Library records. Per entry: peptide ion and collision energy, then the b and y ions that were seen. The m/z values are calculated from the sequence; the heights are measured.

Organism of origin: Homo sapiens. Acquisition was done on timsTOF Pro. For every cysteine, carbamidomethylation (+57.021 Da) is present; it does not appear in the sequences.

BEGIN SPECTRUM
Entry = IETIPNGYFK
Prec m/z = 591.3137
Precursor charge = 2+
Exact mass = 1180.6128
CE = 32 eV
Ion m/z            RelativeIntensity  assignment
243.134            780                b(2)
344.182            720                b(3)
514.266            364                y(4)
628.309            424                y(5)
725.362            841                y(6)
725.383            629                b(7)
838.446            318                y(7)
939.493            318                y(8)
1068.536           1000               y(9)
END SPECTRUM

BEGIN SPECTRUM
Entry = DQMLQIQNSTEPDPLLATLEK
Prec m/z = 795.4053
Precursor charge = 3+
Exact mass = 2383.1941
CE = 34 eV
Ion m/z            RelativeIntensity  assignment
244.093            791                b(2)
375.133            509                b(3)
488.217            431                b(4)
490.287            509                y(4)
500.290            617                y(9)^2
548.816            1000               y(10)^2
561.324            473                y(5)
613.337            617                y(11)^2
616.276            563                b(5)
674.408            317                y(6)
729.360            527                b(6)
764.399            701                y(14)^2
787.492            114                y(7)
828.428            617                y(15)^2
857.419            401                b(7)
884.545            629                y(8)
971.461            515                b(8)
999.572            497                y(9)
1005.541           611                y(18)^2
1071.062           341                y(19)^2
1096.625           730                y(10)
1159.541           395                b(10)
1225.667           341                y(11)
1288.584           605                b(11)
1326.715           641                y(12)
END SPECTRUM

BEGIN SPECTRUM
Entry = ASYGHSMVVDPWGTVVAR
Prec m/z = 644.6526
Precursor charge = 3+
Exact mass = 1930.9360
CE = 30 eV
Ion m/z            RelativeIntensity  assignment
345.224            397                y(3)
417.184            418                b(8)^2
443.251            1000               y(8)^2
444.293            397                y(4)
500.764            494                y(9)^2
516.220            473                b(5)
545.341            308                y(5)
572.758            578                b(11)^2
602.362            755                y(6)
603.252            312                b(6)
734.293            409                b(7)
788.441            375                y(7)
833.361            236                b(8)
879.419            384                b(17)^2
885.494            435                y(8)
932.429            283                b(9)
1000.521           291                y(9)
1047.456           228                b(10)
1099.589           359                y(10)
1144.509           350                b(11)
END SPECTRUM

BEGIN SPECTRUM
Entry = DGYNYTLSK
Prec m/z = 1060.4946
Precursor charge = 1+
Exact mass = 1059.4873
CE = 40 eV
Ion m/z            RelativeIntensity  assignment
448.277            903                y(4)
611.340            737                y(5)
613.225            1000               b(5)
714.273            404                b(6)
914.389            526                b(8)
945.468            438                y(8)
END SPECTRUM

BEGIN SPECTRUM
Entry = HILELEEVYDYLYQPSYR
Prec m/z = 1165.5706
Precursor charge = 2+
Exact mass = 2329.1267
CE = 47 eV
Ion m/z            RelativeIntensity  assignment
364.234            1000               b(3)
522.267            625                y(4)
606.361            161                b(5)
650.326            919                y(5)
735.404            812                b(6)
813.389            750                y(6)
926.473            223                y(7)
963.515            589                b(8)
1089.536           89                 y(8)
1204.563           366                y(9)
1241.605           428                b(10)
1367.627           554                y(10)
1466.695           562                y(11)
END SPECTRUM

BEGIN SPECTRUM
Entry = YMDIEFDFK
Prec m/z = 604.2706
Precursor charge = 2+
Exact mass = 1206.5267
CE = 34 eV
Ion m/z            RelativeIntensity  assignment
409.208            792                y(3)
556.277            849                y(4)
685.319            500                y(5)
798.403            1000               y(6)
913.430            623                y(7)
1044.471           585                y(8)
END SPECTRUM

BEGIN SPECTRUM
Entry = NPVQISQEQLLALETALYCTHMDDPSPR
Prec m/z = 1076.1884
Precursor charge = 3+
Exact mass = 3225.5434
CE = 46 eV
Ion m/z            RelativeIntensity  assignment
311.171            904                b(3)
439.230            407                b(4)
456.257            933                y(4)
552.314            1000               b(5)
571.283            748                y(5)
608.248            844                y(10)^2
639.346            755                b(6)
686.310            926                y(6)
817.351            563                y(7)
832.364            881                y(14)^2
896.447            689                b(8)
896.885            504                y(15)^2
954.410            400                y(8)
988.946            644                y(17)^2
1024.506           437                b(9)
1045.488           555                y(18)^2
1055.458           733                y(9)
1102.030           740                y(19)^2
1137.590           518                b(10)
1166.059           348                y(20)^2
1230.580           467                y(21)^2
1338.126           370                y(23)^2
1378.551           563                y(11)
1386.154           533                b(24)^2
1394.668           977                y(24)^2
1434.795           429                b(13)
1458.697           666                y(25)^2
END SPECTRUM

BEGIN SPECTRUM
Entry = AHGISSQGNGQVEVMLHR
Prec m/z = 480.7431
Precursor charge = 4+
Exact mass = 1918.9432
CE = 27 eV
Ion m/z            RelativeIntensity  assignment
277.140            509                b(6)^2
312.178            268                y(2)
379.209            259                b(4)
392.710            464                y(6)^2
425.262            544                y(3)
442.245            428                y(7)^2
466.241            295                b(5)
519.242            531                b(11)^2
534.785            558                y(9)^2
556.302            491                y(4)
655.371            661                y(5)
684.346            415                y(12)^2
738.353            317                b(8)
784.413            1000               y(6)
883.482            192                y(7)
1011.540           179                y(8)
END SPECTRUM

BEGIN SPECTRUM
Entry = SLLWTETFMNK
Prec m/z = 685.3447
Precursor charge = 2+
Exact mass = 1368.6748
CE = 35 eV
Ion m/z            RelativeIntensity  assignment
201.123            410                b(2)
392.196            556                y(3)
539.265            513                y(4)
640.312            863                y(5)
769.355            675                y(6)
870.403            1000               y(7)
978.493            820                b(8)
1056.482           632                y(8)
1169.566           556                y(9)
END SPECTRUM

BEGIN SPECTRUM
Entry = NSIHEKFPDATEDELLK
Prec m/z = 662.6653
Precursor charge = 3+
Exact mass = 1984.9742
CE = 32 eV
Ion m/z            RelativeIntensity  assignment
260.197            788                y(2)
452.225            455                b(4)
502.324            418                y(4)
565.782            643                y(10)^2
570.278            545                b(10)^2
581.268            430                b(5)
617.350            339                y(5)
639.317            643                y(11)^2
709.363            606                b(6)
742.836            594                b(13)^2
746.393            109                y(6)
767.885            1000               y(13)^2
807.358            606                b(14)^2
836.415            849                y(14)^2
847.441            412                y(7)
856.431            133                b(7)
918.478            230                y(8)
936.473            515                y(16)^2
1033.505           667                y(9)
1130.558           303                y(10)
END SPECTRUM

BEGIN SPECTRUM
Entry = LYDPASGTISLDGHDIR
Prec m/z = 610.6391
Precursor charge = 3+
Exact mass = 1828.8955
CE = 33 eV
Ion m/z            RelativeIntensity  assignment
288.203            532                y(2)
392.182            194                b(3)
413.214            1000               y(7)^2
540.289            755                y(4)
597.310            561                y(5)
671.341            604                y(13)^2
712.337            684                y(6)
719.868            662                y(14)^2
777.381            518                y(15)^2
825.421            540                y(7)
912.453            806                y(8)
1025.537           475                y(9)
1126.585           367                y(10)
1183.607           633                y(11)
1270.639           460                y(12)
1341.676           410                y(13)
END SPECTRUM